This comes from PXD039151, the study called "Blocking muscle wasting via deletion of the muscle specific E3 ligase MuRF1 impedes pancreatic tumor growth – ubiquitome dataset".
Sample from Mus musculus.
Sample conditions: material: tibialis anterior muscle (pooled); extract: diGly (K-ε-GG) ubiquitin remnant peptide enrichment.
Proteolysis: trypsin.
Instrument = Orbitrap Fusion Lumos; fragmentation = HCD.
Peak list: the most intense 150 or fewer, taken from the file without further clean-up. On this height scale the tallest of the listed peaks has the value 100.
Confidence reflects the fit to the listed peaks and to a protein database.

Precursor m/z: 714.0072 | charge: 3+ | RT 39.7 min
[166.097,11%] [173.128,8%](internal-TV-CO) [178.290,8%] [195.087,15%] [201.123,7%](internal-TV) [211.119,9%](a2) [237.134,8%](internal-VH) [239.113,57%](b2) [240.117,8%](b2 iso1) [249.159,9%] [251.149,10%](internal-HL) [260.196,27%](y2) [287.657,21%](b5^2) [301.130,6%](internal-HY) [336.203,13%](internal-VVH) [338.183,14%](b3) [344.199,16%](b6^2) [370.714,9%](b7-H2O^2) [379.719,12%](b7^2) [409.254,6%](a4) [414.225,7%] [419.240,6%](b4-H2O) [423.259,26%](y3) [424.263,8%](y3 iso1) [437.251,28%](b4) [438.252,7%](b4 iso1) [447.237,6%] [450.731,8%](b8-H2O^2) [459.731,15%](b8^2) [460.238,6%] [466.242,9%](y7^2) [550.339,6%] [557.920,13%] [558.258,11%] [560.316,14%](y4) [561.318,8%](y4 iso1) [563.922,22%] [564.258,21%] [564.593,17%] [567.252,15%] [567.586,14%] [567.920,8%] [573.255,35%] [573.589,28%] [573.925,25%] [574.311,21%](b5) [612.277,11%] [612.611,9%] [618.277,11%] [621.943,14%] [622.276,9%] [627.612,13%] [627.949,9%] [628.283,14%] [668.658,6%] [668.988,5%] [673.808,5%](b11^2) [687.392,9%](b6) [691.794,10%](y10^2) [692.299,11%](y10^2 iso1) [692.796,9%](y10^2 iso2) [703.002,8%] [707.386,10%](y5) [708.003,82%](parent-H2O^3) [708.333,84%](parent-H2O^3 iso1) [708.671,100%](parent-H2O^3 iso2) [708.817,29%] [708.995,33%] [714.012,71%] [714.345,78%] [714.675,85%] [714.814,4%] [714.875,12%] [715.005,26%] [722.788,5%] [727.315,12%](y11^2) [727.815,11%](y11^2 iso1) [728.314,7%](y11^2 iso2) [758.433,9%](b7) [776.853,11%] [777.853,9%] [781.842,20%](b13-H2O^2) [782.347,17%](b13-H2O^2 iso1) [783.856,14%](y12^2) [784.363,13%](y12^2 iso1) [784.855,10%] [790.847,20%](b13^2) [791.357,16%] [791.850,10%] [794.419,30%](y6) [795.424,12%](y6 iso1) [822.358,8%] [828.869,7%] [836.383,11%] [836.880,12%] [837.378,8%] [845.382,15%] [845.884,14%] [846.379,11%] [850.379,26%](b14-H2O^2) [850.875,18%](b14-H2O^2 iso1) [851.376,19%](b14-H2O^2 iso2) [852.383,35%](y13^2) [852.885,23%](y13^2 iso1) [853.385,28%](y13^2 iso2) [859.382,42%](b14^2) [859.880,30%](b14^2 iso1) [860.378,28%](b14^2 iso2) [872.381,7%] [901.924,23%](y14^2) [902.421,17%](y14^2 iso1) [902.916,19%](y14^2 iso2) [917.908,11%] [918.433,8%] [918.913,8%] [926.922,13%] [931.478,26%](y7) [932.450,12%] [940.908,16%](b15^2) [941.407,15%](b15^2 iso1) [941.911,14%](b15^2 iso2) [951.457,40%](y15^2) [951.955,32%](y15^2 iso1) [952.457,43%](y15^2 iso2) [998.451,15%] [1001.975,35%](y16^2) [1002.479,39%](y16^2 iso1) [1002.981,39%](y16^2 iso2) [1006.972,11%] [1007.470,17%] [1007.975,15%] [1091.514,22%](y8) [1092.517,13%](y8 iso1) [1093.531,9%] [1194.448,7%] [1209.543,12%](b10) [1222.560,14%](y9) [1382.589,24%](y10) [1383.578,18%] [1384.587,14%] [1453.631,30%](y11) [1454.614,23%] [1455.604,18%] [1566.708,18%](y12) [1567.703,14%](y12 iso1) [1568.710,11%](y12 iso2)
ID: HTVVHLAC[Carbamidomethyl]MC[Carbamidomethyl]HSFHYIK - very high, 99%
Modifications: carbamidomethylation on C8 and carbamidomethylation on C10
Elemental formula: C95H142N28O23S3
Calculated mass: 2138.9965 Da
Mass error: +1.5 ppm
Explained intensity: 60%
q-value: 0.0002
Source protein: Very-long-chain enoyl-CoA reductase (Tecr, Q9CY27)
Protein positions: 124-140
Species: Mus musculus
Neutral mass: 2139.000 Da
Order not shown by the fragments: I16-K17